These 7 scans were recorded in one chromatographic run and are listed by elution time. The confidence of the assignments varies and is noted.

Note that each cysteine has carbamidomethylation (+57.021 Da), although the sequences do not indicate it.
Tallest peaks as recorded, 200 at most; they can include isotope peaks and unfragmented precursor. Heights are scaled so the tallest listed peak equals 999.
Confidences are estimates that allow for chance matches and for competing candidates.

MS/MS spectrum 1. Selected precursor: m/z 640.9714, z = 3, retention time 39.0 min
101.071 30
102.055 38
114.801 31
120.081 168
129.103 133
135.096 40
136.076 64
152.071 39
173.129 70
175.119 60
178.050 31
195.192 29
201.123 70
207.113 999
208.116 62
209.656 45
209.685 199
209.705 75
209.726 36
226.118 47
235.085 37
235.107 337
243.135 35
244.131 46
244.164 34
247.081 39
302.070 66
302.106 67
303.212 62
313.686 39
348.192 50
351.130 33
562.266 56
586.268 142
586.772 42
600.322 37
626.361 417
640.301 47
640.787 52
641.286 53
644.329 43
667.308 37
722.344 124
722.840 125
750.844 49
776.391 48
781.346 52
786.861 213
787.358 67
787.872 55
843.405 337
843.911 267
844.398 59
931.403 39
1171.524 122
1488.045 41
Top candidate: SFLEDEDSDKQPPEKR selected as M+1
ID confidence: strong
Theoretical neutral mass: 1918.8908 Da
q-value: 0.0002
Assignments:
175.12 y1
303.21 y2
626.36 y5
313.69 y5 2+
722.34 y12 2+
786.86 y13 2+
843.41 y14 2+
235.11 b2
348.19 b3
207.11 a2
226.12 internal QP
243.14 internal LE
244.13 internal DK
101.07 imm Q
102.06 imm E
120.08 imm F
208.12 a2 M+1
722.84 y12 2+ M+1
787.36 y13 2+ M+1
843.91 y14 2+ M+1

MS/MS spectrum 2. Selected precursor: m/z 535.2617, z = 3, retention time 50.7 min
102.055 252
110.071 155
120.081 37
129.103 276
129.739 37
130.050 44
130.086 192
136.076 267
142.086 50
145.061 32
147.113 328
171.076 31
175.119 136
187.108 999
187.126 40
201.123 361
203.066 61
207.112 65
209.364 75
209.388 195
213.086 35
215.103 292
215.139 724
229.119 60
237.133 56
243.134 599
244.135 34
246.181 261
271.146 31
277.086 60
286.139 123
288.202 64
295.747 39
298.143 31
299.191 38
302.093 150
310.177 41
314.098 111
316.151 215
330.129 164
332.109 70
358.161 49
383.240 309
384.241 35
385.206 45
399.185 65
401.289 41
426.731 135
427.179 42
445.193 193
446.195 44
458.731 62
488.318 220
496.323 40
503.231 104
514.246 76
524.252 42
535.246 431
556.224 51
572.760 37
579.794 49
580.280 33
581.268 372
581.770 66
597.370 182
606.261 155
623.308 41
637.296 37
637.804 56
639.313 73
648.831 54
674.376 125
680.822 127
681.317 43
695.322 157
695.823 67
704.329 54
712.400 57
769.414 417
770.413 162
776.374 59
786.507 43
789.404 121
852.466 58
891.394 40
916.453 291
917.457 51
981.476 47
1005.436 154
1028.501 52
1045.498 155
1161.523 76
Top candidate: IESDLEM(ox)GDTIHVK selected as M+1
ID confidence: very strong
Theoretical neutral mass: 1601.7607 Da
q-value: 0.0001
Assignments:
147.11 y1
246.18 y2
383.24 y3
496.32 y4
597.37 y5
299.19 y5 2+
712.40 y6
769.41 y7
916.45 y8
458.73 y8 2+
1045.50 y9
579.79 y10 2+
680.82 y12 2+
243.13 b2
445.19 b4
129.10 y1-H2O
130.09 y1-NH3
426.73 y8-CH4SO 2+
514.25 y9-H2O 2+
427.18 b4-H2O
215.14 a2
314.10 internal ESD-H2O
316.15 internal SDL
332.11 internal ESD
358.16 internal DLE
102.06 imm E
110.07 imm H
244.14 b2 M+1
384.24 y3 M+1
446.20 b4 M+1
681.32 y12 2+ M+1
770.41 y7 M+1
917.46 y8 M+1

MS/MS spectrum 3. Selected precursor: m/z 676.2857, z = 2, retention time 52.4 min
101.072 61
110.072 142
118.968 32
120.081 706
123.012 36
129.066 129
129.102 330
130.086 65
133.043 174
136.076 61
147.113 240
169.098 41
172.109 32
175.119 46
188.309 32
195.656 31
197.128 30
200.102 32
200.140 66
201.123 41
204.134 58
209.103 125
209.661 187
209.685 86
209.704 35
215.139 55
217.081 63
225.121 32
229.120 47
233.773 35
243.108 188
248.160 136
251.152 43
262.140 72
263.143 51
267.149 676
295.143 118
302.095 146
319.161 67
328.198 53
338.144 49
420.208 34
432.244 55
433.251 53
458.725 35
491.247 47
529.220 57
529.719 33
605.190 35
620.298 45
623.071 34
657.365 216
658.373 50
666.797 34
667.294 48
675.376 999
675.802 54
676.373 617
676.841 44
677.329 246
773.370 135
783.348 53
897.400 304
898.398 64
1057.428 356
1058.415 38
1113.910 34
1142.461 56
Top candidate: FFCGGYEATN(deam)GK
ID confidence: very strong
Theoretical neutral mass: 1350.5551 Da
Precursor mass error: +1.3 ppm
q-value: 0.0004
Assignments:
147.11 y1
204.13 y2
319.16 y3
420.21 y4
491.25 y5
620.30 y6
783.35 y7
897.40 y9
1057.43 y10
529.22 y10 2+
295.14 b2
129.10 y1-H2O
130.09 y1-NH3
267.15 a2
217.08 internal TN(deam)
120.08 imm F
133.04 imm C(cam)
136.08 imm Y
529.72 y10 2+ M+1
898.40 y9 M+1

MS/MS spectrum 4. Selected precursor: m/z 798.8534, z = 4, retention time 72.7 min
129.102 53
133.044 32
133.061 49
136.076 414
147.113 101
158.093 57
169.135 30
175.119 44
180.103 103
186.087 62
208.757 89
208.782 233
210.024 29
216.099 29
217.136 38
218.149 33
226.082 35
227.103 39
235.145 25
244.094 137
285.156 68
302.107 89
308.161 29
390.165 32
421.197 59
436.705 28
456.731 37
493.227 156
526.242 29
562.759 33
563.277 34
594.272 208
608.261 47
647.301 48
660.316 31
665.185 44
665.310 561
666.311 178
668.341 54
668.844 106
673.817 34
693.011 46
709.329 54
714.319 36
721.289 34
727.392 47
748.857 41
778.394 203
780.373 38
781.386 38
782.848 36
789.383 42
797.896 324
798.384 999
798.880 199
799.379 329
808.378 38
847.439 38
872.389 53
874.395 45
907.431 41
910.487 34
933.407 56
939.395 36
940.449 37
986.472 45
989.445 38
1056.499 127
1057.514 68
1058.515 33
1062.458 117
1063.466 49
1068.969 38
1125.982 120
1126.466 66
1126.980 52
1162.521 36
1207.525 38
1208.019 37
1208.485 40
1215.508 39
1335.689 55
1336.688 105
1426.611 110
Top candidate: IM(ox)AGHLSDVDCVQWHPNCN(deam)YIATGSSDK
ID confidence: weak
Lower-ranked matches: IM(ox)AGHLSDVDCVQWHPNCNYIATGSSDK selected as M+1 (weak)
A deamidated peptide is hard to tell from a heavier isotope of the unmodified one.
Assignments (best match):
147.11 y1
493.23 y5
594.27 y6
665.31 y7
778.39 y8
1056.50 y10
714.32 y13 2+
782.85 y14 2+
989.45 y17 2+
526.24 b5
421.20 b8 2+
940.45 b9
1215.51 b11
608.26 b11 2+
1068.97 b18 2+
1126.47 b19 2+
129.10 y1-H2O
647.30 y7-H2O
874.40 b15-H2O 2+
133.04 imm C(cam)
136.08 imm Y
666.31 y7 M+1

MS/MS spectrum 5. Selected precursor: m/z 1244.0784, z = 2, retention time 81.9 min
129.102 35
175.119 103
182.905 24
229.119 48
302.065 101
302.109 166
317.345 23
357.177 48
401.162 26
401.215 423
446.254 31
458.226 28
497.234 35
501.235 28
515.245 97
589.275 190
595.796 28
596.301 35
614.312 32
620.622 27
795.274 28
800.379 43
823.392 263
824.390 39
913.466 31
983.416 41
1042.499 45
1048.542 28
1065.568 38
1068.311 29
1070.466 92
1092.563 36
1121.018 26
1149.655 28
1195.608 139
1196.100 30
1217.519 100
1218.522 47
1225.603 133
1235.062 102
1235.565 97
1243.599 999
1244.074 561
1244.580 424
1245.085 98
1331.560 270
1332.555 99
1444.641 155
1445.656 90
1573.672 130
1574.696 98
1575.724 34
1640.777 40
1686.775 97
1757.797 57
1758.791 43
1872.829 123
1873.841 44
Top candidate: VEQTGVDALEINFSCPHGMPER selected as M+1
ID confidence: very strong
Theoretical neutral mass: 2485.1366 Da
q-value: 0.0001
Assignments:
175.12 y1
401.22 y3
589.28 y5
823.39 y7
983.42 y8
1070.47 y9
1217.52 y10
1331.56 y11
1444.64 y12
1573.67 y13
1686.78 y14
1757.80 y15
1872.83 y16
229.12 b2
357.18 b3
458.23 b4
515.25 b5
614.31 b6
800.38 b8
913.47 b9
1042.50 b10
1121.02 y20-NH3 2+
497.23 b5-H2O
596.30 b6-H2O
1235.06 parent-NH3 2+
824.39 y7 M+1
1218.52 y10 M+1
1235.57 parent-NH3 2+ M+1
1332.56 y11 M+1
1445.66 y12 M+1
1758.79 y15 M+1
1873.84 y16 M+1

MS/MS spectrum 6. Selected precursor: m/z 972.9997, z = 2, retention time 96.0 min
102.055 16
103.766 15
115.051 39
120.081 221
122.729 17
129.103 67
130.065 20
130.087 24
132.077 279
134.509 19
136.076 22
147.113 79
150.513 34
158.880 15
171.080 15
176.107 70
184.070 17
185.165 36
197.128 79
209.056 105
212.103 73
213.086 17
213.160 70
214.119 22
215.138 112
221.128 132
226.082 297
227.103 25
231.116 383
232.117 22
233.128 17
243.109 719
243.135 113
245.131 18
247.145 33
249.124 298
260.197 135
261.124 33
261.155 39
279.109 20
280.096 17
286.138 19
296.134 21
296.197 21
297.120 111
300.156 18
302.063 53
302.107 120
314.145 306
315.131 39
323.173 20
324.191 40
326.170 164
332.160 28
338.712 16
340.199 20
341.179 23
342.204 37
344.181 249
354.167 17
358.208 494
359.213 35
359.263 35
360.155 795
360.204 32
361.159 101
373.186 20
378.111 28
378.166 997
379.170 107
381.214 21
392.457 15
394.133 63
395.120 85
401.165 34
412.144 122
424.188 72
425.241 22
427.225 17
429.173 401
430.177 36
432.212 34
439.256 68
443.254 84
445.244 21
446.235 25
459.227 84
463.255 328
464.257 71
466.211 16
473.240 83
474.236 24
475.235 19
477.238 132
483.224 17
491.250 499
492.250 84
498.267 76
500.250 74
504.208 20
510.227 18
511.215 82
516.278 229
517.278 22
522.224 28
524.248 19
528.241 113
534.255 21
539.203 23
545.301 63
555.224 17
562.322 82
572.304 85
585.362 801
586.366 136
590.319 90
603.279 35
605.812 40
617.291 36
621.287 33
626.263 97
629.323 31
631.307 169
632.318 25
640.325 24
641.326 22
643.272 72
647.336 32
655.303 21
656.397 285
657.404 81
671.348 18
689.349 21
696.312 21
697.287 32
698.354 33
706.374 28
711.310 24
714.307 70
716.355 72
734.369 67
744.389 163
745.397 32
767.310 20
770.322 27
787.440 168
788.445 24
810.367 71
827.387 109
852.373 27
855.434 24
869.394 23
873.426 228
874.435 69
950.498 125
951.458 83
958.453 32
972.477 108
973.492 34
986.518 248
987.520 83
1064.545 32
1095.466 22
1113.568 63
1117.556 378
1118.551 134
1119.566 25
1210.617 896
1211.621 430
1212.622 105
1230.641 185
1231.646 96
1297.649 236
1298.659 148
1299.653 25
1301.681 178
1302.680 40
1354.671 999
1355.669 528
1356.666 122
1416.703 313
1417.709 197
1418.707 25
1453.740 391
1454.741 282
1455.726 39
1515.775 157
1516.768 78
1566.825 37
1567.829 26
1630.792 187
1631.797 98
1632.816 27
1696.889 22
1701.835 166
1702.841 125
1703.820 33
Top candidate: FTEIVGSPYYMAPEVLK selected as M+1
ID confidence: very strong
Theoretical neutral mass: 1942.9750 Da
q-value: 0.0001
Assignments:
147.11 y1
260.20 y2
359.26 y3
585.36 y5
656.40 y6
787.44 y7
950.50 y8
1113.57 y9
1210.62 y10
605.81 y10 2+
1297.65 y11
1354.67 y12
1453.74 y13
1566.83 y14
249.12 b2
378.17 b3
491.25 b4
590.32 b5
647.34 b6
734.37 b7
129.10 y1-H2O
130.09 y1-NH3
640.33 y11-H2O 2+
231.12 b2-H2O
360.16 b3-H2O
473.24 b4-H2O
572.30 b5-H2O
716.36 b7-H2O
221.13 a2
463.26 a4
562.32 a5
706.37 a7
185.17 internal IV-CO
213.16 internal IV
215.14 internal EI-CO
227.10 internal PE
233.13 internal PY-CO
243.14 internal EI
261.12 internal PY
324.19 internal EIV-H2O
326.17 internal PEV
341.18 internal VGSP
342.20 internal EIV
344.18 internal TEI
424.19 internal PYY
439.26 internal PEVL
443.25 internal TEIV
511.22 internal SPYY
555.22 internal PYYM
626.26 internal PYYMA
102.06 imm E
120.08 imm F
136.08 imm Y
232.12 b2-H2O M+1
361.16 b3-H2O M+1
379.17 b3 M+1
464.26 a4 M+1
492.25 b4 M+1
586.37 y5 M+1
657.40 y6 M+1
788.45 y7 M+1
1211.62 y10 M+1
1212.62 y10 M+2
1298.66 y11 M+1
1299.65 y11 M+2
1355.67 y12 M+1
1356.67 y12 M+2
1454.74 y13 M+1
1567.83 y14 M+1

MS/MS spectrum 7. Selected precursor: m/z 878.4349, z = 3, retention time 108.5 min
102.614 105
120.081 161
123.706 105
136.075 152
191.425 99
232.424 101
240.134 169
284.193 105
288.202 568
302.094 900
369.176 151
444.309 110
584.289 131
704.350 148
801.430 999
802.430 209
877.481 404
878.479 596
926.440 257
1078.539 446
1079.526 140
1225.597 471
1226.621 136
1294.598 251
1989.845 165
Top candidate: TM(ox)HVVNLDPAAEIFNYPVAMDIR selected as M+1
ID confidence: strong
Theoretical neutral mass: 2631.2825 Da
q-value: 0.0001
Assignments:
288.20 y2
801.43 y7
1078.54 y9
1225.60 y10
584.29 b5
926.44 b8
1294.60 b12
704.35 b13 2+
240.13 internal PAA
369.18 internal PAAE
120.08 imm F
136.08 imm Y
802.43 y7 M+1

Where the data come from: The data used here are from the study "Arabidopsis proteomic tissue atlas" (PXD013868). Sample origin: Arabidopsis thaliana. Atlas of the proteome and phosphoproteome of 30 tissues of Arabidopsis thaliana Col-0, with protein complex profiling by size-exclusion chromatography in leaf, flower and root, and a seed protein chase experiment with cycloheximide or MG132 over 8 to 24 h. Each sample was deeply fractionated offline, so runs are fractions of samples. Experimental condition: strain: Columbia-0; genotype: wild type. Proteolytic enzyme: trypsin. Acquisition details: instrument Q Exactive HF, fragmentation HCD.